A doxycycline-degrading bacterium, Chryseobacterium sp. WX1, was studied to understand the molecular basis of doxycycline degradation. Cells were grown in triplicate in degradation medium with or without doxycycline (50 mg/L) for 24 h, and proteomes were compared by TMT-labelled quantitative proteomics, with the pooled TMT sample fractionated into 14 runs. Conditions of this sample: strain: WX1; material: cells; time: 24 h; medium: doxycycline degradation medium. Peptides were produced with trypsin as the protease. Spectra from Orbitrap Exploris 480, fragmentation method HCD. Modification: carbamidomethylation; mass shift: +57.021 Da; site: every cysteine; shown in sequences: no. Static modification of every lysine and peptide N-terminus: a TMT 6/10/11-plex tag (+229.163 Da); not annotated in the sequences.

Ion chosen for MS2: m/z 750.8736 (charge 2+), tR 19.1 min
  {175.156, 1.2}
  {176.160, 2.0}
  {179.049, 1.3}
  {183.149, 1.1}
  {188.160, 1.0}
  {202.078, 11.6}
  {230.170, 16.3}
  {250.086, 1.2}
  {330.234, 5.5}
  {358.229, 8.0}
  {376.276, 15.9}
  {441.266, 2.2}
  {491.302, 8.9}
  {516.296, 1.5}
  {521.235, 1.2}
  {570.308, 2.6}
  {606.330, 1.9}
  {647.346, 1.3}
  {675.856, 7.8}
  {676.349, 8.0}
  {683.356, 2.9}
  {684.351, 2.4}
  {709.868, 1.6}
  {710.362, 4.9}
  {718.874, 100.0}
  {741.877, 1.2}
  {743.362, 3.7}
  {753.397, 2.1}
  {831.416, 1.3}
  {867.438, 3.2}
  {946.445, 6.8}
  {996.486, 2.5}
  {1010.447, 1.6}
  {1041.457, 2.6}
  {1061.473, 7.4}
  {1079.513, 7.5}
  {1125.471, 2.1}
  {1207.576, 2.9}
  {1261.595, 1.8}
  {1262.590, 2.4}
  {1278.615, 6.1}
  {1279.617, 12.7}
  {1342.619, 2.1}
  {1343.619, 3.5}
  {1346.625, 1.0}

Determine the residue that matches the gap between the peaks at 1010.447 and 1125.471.
Here the gap is 115.024, a match for aspartate (D) with its residue mass of 115.027.

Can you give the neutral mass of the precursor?
1499.733 Da [(m/z − 1.00728) × 2].

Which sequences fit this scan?
QM(ox)ENFDDK (confidence 0.99)

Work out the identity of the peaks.
230.170  whole tag
330.234  a1+
358.229  b1+
376.276  y1+
441.266  b2-CH4SO+
491.302  y2+
570.308  b3-CH4SO+
606.330  y3+
684.351  b4-CH4SO+
718.874  p-CH4SO++
753.397  y4+
831.416  b5-CH4SO+
867.438  y5+
946.445  b6-CH4SO+
996.486  y6+
1010.447  b6+
1061.473  b7-CH4SO+
1079.513  y7-CH4SO+
1125.471  b7+

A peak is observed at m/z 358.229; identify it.
The identity of the m/z 358.229 peak is b1+: the first residue (Q), charge 1+.

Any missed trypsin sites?
No missed cleavages.